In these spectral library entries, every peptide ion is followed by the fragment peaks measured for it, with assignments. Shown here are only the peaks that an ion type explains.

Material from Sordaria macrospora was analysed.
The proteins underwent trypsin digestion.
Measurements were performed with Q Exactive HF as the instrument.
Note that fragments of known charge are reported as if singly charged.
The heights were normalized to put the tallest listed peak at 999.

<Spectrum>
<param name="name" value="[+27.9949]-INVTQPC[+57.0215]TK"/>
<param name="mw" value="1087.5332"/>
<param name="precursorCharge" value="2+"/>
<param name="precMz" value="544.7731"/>
<mz_array>84.082 86.097 87.056 101.072 114.092 129.103 130.087 142.087 147.113 173.129 201.124 228.135 238.119 248.161 256.130 258.091 327.203 355.198 359.138 408.192 438.235 439.220 505.245 615.294 616.278 633.303 734.352 833.420</mz_array>
<intensity_array>100 800 239 42 207 161 91 176 197 56 66 41 86 94 834 191 164 122 92 104 61 69 999 64 165 47 397 65</intensity_array>
<ion>"immonium K-17" "immonium L/I" "immonium N" "immonium Q" "a1" "y1-18" "y1-17" "b1" "y1" "internal-VT-28" "internal-VT" "a2" "b2-18" "y2" "b2" "internal-PC[+57.0215]" "a3" "b3" "internal-PC[+57.0215]T" "y3" "b4-18" "b4-17" "y4" "y5-18" "y5-17" "y5" "y6" "y7"</ion>
</Spectrum>
Match confidence: fairly confident

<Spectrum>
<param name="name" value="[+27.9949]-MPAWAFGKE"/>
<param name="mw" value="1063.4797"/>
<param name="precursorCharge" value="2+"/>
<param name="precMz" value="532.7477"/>
<mz_array>84.045 84.082 102.056 104.053 120.081 130.050 141.103 148.061 159.092 169.098 186.124 191.118 219.113 229.099 230.129 257.096 258.125 276.157 300.138 328.133 329.162 333.177 355.176 404.231 426.214 480.246 486.218 514.213 551.283 573.280 585.251 720.336 737.363 808.401 887.436 905.455</mz_array>
<intensity_array>48 86 48 128 375 40 160 163 409 214 554 30 27 38 34 999 182 189 65 422 48 351 114 33 92 353 40 133 359 33 47 50 303 150 31 182</intensity_array>
<ion>"immonium E-18" "immonium K-17" "immonium E" "immonium M" "immonium F" "y1-18" "internal-PA-28" "y1" "immonium W" "internal-PA" "internal-GK" "internal-AF-28" "internal-AF" "a2" "internal-AW-28" "b2" "internal-AW" "y2" "a3" "b3" "internal-AWA" "y3" "internal-PAW" "internal-AFGK" "internal-PAWA" "y4" "a4" "b4" "y5" "internal-PAWAF" "b5" "y6-17" "y6" "y7" "y8-18" "y8"</ion>
</Spectrum>
Match confidence: fairly confident